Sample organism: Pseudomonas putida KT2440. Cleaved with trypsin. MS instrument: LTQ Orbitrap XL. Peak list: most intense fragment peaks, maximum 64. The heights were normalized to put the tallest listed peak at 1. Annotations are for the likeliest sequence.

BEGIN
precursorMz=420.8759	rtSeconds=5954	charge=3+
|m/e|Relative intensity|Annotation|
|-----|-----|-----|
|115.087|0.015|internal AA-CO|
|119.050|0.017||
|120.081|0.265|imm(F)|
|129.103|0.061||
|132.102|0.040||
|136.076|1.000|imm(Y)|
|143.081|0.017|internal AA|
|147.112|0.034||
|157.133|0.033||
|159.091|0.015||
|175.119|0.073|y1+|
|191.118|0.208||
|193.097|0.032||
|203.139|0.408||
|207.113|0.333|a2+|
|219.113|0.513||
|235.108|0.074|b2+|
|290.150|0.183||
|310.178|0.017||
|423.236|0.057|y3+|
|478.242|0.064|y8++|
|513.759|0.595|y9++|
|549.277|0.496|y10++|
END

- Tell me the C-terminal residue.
  R (arginine).

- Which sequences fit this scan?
  YAAGGFRDFTR (0.99)

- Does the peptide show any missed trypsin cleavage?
  1 found, after R7.

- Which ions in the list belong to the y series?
  y1, y3, y8, y9 and y10.